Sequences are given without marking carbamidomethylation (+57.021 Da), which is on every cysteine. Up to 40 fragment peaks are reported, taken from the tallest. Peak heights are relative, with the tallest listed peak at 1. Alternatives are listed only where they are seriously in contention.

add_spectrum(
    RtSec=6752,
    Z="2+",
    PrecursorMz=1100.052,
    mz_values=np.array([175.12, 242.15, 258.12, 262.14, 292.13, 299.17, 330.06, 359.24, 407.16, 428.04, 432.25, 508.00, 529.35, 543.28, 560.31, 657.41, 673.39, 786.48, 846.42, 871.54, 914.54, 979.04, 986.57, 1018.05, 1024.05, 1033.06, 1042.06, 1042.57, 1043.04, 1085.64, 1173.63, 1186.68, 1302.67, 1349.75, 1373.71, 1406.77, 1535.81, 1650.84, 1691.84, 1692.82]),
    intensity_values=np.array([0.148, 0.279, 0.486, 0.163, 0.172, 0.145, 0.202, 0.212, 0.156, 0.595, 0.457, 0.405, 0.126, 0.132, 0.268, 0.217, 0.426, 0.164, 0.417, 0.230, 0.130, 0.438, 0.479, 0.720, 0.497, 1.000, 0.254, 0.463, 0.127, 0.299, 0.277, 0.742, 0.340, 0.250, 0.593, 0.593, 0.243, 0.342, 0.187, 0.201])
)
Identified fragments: 175.12 (y1+ +R) | 359.24 (y3+ +LA) | 529.35 (y5+ +AV) | 657.41 (y6+ +Q) | 871.54 (y8+ +TI) | 986.57 (y9+ +D) | 1085.64 (y10+ +V) | 1186.68 (y11+ +T) | 1349.75 (y12+ +Y) | 1406.77 (y13+ +G) | 1535.81 (y14+ +E) | 1650.84 (y15+ +D) | 258.12 (b2+ +AW) | 299.17 (internal QAV) | 407.16 (internal YQD)
Candidate sequences:
1) AWYQDEGYTVDTIQAVLAR (0.90)
PTMs: none
Theoretical neutral mass: 2198.0644 Da
Share of listed intensity explained: 34%
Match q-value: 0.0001
Source protein: Glycine--tRNA ligase beta subunit (glyS, P67031)
Observed mass: 2198.089 Da
Stretches of unproven order: A1-W2, Y3-Q4, T12-I13, A15-V16, L17-A18

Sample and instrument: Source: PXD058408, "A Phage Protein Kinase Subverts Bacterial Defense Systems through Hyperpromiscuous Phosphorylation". The material is from Escherichia coli. The sample: material: cells. The protease used was trypsin. The fragmentation method was HCD.